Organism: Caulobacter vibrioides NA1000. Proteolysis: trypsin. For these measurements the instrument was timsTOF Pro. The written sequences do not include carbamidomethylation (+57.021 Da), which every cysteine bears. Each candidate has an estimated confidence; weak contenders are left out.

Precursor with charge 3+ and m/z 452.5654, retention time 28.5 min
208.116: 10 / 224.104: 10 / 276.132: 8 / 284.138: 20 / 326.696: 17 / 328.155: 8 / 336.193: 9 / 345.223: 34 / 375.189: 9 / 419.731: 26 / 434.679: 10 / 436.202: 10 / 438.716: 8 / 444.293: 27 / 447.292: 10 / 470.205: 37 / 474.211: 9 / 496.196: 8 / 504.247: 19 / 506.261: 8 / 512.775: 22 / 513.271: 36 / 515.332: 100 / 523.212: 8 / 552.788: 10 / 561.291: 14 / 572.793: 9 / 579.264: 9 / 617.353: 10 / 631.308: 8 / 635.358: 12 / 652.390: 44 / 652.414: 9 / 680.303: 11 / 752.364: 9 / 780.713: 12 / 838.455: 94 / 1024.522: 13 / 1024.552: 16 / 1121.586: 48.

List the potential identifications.
YAPWGEHAVAVR
Reliability: 99%

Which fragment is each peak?
284.138 internal PW, 326.696 y(6)^2, 345.223 y(3), 419.731 y(8)^2, 444.293 y(4), 470.205 internal PWGE, 512.775 y(9)^2, 515.332 y(5), 552.788 y(10)-NH3^2, 561.291 y(10)^2, 635.358 y(6)-NH3, 652.390 y(6), 838.455 y(8), 1024.522 y(9), 1121.586 y(10)